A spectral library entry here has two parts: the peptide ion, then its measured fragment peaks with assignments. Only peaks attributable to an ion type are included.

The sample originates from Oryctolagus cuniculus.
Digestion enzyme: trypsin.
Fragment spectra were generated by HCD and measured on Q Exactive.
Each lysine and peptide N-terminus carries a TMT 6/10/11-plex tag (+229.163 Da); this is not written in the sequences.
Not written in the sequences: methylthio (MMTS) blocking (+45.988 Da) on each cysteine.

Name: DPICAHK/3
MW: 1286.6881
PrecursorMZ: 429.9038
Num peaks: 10
110.07 100 imm. H
230.17 25 whole tag
257.17 16 y2 2+
345.20 56 b1
376.27 50 y1
442.25 26 b2
513.33 12 y2
527.34 9 a3
555.33 19 b3
704.33 14 b4
P(correct): 0.99

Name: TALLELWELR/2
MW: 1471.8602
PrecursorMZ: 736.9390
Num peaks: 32
102.06 10 imm. E
112.09 15 imm. R-NH3
157.11 5 y1-H2O
158.09 21 y1-NH3
159.09 81 imm. W
175.12 100 y1
215.14 12 internal-LE-CO
225.12 7 internal-LE-H2O
230.17 76 whole tag
243.13 15 internal-LE
271.18 27 y2-NH3
288.20 90 y2
303.22 25 a1
316.13 16 internal-WE
331.22 24 b1
374.26 11 a2
402.26 37 b2
427.25 10 internal-ALLE
515.34 51 b3
586.30 7 y4-NH3
628.42 36 b4
716.41 27 y5
729.47 7 a5
757.46 85 b5
842.55 7 a6
845.45 15 y6
870.55 50 b6
958.53 16 y7
1056.62 10 b7
1071.62 15 y8
1142.66 24 y9
1185.67 15 b8
P(correct): 0.99